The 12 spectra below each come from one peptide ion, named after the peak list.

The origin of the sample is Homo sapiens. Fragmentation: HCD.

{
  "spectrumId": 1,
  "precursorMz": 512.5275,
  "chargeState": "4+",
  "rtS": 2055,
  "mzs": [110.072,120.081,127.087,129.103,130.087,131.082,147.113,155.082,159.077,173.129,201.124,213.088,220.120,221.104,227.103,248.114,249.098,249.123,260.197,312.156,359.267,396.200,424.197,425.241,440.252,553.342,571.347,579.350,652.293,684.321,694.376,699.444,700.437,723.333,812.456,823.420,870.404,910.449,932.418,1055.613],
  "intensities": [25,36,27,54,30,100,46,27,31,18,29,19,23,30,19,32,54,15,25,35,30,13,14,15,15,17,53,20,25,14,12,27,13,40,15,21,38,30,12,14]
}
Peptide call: SAQHPETQLDLQKPDVIK [90%]
Chemical formula: C89H147N25O30; Cleavages seen: 8 of 17; Neutral mass: 2046.081 Da
Assignments: 147.11: y1, 260.20: y2, 359.27: y3, 571.35: y5, 699.44: y6, 1055.61: y9, 812.46: y14++, 159.08: b2, 424.20: b4, 129.10: y1-H2O, 130.09: y1-NH3, 553.34: y5-H2O, 131.08: a2, 396.20: a4, 312.16: internal PDV, 425.24: internal PDVI, 440.25: internal KPDV, 684.32: internal PETQLD, 110.07: imm H

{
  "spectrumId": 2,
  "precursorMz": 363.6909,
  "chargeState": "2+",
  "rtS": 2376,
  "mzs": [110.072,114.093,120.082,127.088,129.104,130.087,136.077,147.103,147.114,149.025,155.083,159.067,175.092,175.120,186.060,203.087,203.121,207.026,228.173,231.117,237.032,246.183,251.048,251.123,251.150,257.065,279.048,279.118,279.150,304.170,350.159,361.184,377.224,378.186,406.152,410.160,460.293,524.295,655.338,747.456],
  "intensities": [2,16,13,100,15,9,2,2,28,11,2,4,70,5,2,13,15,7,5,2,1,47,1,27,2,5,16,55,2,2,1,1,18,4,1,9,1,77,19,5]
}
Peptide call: AMFMVK [99%]
Chemical formula: C33H55N7O7S2; Cleavages seen: 5 of 5; Neutral mass: 725.367 Da
Assignments: 147.11: y1, 246.18: y2, 377.22: y3, 524.30: y4, 655.34: y5, 203.09: b2, 350.16: b3, 129.10: y1-H2O, 130.09: y1-NH3, 228.17: y2-H2O, 175.09: a2, 231.12: internal MV, 251.12: internal MF-CO, 279.12: internal MF, 378.19: internal FMV, 410.16: internal MFM, 120.08: imm F

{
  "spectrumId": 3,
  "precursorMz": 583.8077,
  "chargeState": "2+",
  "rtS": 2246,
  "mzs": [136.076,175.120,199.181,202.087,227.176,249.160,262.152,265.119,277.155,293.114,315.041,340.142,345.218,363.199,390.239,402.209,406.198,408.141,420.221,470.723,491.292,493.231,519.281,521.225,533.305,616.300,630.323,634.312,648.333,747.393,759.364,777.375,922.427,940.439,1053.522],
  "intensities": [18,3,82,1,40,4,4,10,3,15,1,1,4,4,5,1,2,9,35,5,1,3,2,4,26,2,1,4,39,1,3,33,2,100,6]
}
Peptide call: LLYEDIGTSR [99%]
Chemical formula: C51H83N13O18; Cleavages seen: 9 of 9; Neutral mass: 1165.601 Da
Assignments: 175.12: y1, 262.15: y2, 363.20: y3, 420.22: y4, 533.31: y5, 648.33: y6, 777.38: y7, 940.44: y8, 470.72: y8++, 1053.52: y9, 227.18: b2, 390.24: b3, 519.28: b4, 634.31: b5, 747.39: b6, 402.21: y4-H2O, 630.32: y6-H2O, 759.36: y7-H2O, 922.43: y8-H2O, 616.30: b5-H2O, 199.18: a2, 249.16: internal LY-CO, 265.12: internal YE-CO, 277.16: internal LY, 293.11: internal YE, 406.20: internal LYE, 408.14: internal YED, 521.23: internal LYED, 136.08: imm Y

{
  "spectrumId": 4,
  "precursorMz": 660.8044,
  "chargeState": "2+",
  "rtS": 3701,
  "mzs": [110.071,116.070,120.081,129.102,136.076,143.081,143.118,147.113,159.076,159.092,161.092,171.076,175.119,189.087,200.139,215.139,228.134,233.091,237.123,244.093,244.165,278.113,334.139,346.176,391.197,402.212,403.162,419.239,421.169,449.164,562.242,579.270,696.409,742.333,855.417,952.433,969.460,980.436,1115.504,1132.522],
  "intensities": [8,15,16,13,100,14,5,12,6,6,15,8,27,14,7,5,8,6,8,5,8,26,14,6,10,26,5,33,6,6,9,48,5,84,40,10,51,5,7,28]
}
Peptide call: STYNLYC[+57.0215]PFR [99%]
Chemical formula: C60H85N15O17S; Cleavages seen: 6 of 9; Neutral mass: 1319.594 Da
Assignments: 175.12: y1, 419.24: y3, 855.42: y6, 969.46: y7, 1132.52: y8, 189.09: b2, 742.33: b6, 402.21: y3-NH3, 952.43: y7-NH3, 1115.50: y8-NH3, 171.08: b2-H2O, 334.14: b3-H2O, 449.16: b4-NH3, 161.09: a2, 200.14: internal NL-CO, 228.13: internal NL, 278.11: internal YN, 391.20: internal YNL, 120.08: imm F, 136.08: imm Y

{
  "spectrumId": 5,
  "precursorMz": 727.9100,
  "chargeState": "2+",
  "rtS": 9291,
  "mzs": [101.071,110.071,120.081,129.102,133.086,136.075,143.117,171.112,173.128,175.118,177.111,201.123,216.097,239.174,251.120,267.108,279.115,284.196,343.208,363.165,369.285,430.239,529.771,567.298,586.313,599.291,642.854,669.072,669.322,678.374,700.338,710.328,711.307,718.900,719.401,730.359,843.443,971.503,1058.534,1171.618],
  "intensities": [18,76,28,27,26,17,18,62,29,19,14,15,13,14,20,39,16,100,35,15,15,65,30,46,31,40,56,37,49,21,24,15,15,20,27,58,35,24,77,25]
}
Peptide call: VALLSQLYHSPAR [99%]
Chemical formula: C66H107N19O18; Cleavages seen: 11 of 12; Neutral mass: 1453.805 Da
Assignments: 175.12: y1, 343.21: y3, 430.24: y4, 567.30: y5, 730.36: y6, 843.44: y7, 971.50: y8, 1058.53: y9, 529.77: y9++, 1171.62: y10, 586.31: y10++, 642.85: y11++, 678.37: y12++, 171.11: b2, 284.20: b3, 143.12: a2, 718.90: p-H2O++, 719.40: p-NH3++, 173.13: internal LS-CO, 201.12: internal LS, 216.10: internal SQ, 101.07: imm Q, 110.07: imm H, 136.08: imm Y

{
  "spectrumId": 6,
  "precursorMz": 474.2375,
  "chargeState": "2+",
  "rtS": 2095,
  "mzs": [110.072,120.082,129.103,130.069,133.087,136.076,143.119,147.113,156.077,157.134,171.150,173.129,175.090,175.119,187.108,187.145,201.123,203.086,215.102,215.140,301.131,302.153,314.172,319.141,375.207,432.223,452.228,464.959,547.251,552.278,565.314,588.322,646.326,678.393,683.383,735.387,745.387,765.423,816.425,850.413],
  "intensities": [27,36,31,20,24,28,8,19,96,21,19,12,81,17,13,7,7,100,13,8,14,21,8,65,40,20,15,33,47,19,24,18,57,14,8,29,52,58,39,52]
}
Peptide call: MAVVDIYH [99%]
Chemical formula: C43H66N10O12S; Cleavages seen: 7 of 7; Neutral mass: 946.460 Da
Assignments: 156.08: y1, 319.14: y2, 432.22: y3, 547.25: y4, 646.33: y5, 745.39: y6, 816.43: y7, 203.09: b2, 302.15: b3, 301.13: y2-H2O, 175.09: a2, 187.11: internal VD-CO, 215.10: internal VD, 314.17: internal VVD, 110.07: imm H, 136.08: imm Y

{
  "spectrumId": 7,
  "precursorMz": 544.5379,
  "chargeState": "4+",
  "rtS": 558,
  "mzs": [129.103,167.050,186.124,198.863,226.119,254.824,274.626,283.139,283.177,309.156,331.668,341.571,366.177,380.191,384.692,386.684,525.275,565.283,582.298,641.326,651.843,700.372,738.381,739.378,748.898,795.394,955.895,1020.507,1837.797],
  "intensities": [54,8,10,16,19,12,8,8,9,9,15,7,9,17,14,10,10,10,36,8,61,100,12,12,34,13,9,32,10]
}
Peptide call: GNKPQGPPPPGKPQGPPPQGDK [90%]
Chemical formula: C96H151N29O29; Cleavages seen: 9 of 21; Neutral mass: 2174.122 Da
Assignments: 641.33: y6, 738.38: y7, 795.39: y8, 1020.51: y10, 651.84: y13++, 700.37: y14++, 748.90: y15++, 525.28: b5, 582.30: b6, 129.10: y1-H2O, 283.14: b3-NH3, 380.19: b4-NH3, 565.28: b6-NH3, 331.67: b7-NH3++, 186.12: internal GK, 226.12: internal PQ, 283.18: internal PGK

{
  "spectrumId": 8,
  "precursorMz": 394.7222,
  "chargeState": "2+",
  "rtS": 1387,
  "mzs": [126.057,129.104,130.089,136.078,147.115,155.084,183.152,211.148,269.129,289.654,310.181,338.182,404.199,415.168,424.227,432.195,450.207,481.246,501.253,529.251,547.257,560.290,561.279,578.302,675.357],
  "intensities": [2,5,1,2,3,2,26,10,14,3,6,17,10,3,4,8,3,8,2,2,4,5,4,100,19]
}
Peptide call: LPPGNYK [99%]
Chemical formula: C37H57N9O10; Cleavages seen: 6 of 6; Neutral mass: 787.430 Da
Assignments: 147.12: y1, 310.18: y2, 424.23: y3, 481.25: y4, 578.30: y5, 289.65: y5++, 675.36: y6, 338.18: y6++, 211.15: b2, 129.10: y1-H2O, 130.09: y1-NH3, 561.28: y5-NH3, 183.15: a2, 155.08: internal PG, 269.13: internal PGN, 432.20: internal PGNY, 529.25: internal PPGNY, 136.08: imm Y

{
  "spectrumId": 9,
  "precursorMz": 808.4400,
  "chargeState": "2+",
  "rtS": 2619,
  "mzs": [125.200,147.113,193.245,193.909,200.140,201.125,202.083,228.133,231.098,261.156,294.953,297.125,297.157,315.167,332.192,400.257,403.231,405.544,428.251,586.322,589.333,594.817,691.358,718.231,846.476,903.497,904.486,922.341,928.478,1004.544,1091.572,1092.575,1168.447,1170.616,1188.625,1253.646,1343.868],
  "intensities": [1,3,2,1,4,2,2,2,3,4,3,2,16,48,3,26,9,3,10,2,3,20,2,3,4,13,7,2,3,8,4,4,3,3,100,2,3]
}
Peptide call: LSNLPSTGGSLSVAAGGK [99%]
Chemical formula: C68H118N20O25; Cleavages seen: 12 of 17; Neutral mass: 1614.865 Da
Assignments: 147.11: y1, 261.16: y3, 332.19: y4, 403.23: y5, 589.33: y7, 846.48: y10, 903.50: y11, 1004.54: y12, 1091.57: y13, 1188.63: y14, 594.82: y14++, 201.13: b2, 315.17: b3, 428.25: b4, 1170.62: y14-H2O, 297.16: b3-H2O, 400.26: a4, 200.14: internal NL-CO, 202.08: internal SN, 228.13: internal NL, 1092.58: y13 13C

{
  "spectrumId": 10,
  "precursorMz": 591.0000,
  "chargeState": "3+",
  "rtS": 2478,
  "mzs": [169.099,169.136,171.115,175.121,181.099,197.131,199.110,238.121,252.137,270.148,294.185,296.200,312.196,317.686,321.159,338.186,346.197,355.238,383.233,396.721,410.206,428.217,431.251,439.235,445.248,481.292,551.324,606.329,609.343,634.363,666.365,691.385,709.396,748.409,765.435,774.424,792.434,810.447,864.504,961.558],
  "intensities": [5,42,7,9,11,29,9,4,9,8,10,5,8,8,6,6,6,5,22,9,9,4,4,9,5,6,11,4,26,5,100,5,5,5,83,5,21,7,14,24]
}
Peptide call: PTLAPATGTPVVGGLTYR [99%]
Chemical formula: C80H131N21O24; Cleavages seen: 13 of 17; Neutral mass: 1769.978 Da
Assignments: 175.12: y1, 338.19: y2, 439.24: y3, 609.34: y5, 666.37: y6, 765.44: y7, 864.50: y8, 961.56: y9, 199.11: b2, 312.20: b3, 383.23: b4, 551.32: b6, 709.40: b8, 810.45: b9, 321.16: y2-NH3, 748.41: y7-NH3, 181.10: b2-H2O, 294.19: b3-H2O, 634.36: b7-H2O, 691.39: b8-H2O, 792.43: b9-H2O, 171.12: a2, 355.24: a4, 169.10: internal AP, 169.14: internal PV-CO, 197.13: internal PV, 252.14: internal PAT-H2O, 270.15: internal PAT, 296.20: internal PVV, 428.22: internal PATGT

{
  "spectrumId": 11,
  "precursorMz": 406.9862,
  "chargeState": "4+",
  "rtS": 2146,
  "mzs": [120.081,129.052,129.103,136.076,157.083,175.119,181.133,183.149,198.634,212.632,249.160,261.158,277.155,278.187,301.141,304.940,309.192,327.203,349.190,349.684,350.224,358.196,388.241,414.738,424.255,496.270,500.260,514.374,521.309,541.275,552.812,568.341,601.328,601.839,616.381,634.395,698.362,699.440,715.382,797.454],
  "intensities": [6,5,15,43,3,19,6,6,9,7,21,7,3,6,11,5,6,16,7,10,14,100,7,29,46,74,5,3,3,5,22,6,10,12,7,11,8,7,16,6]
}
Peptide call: KTPPPLYLPTEGRR [99%]
Chemical formula: C74H121N21O20; Cleavages seen: 8 of 13; Neutral mass: 1623.916 Da
Assignments: 175.12: y1, 388.24: y3, 715.38: y6, 358.20: y6++, 414.74: y7++, 496.27: y8++, 552.81: y9++, 327.20: b3, 424.26: b4, 212.63: b4++, 521.31: b5, 261.16: b5++, 634.40: b6, 797.45: b7, 500.26: y4-NH3, 698.36: y6-NH3, 349.19: y6-H2O++, 349.68: y6-NH3++, 309.19: b3-H2O, 616.38: b6-H2O, 249.16: internal LY-CO, 277.16: internal LY, 541.28: internal PTEGR, 136.08: imm Y

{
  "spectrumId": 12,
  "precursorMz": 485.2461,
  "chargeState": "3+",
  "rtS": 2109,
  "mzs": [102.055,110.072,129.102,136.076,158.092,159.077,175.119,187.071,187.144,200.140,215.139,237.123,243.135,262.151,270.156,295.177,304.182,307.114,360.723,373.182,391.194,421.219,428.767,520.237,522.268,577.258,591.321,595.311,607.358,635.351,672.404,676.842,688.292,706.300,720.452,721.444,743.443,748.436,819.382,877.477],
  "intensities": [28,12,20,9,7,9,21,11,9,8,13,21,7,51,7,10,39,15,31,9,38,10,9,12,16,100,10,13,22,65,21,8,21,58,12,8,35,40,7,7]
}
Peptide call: TYRTLLEGEESR [99%]
Chemical formula: C61H100N18O23; Cleavages seen: 11 of 11; Neutral mass: 1452.716 Da
Assignments: 175.12: y1, 262.15: y2, 391.19: y3, 520.24: y4, 577.26: y5, 706.30: y6, 819.38: y7, 595.31: y10++, 676.84: y11++, 421.22: b3, 522.27: b4, 635.35: b5, 748.44: b6, 877.48: b7, 158.09: y1-NH3, 373.18: y3-H2O, 688.29: y6-H2O, 237.12: a2, 607.36: a5, 159.08: internal EG-CO, 187.07: internal EG, 187.14: internal TL-CO, 215.14: internal TL, 243.14: internal LE, 102.06: imm E, 136.08: imm Y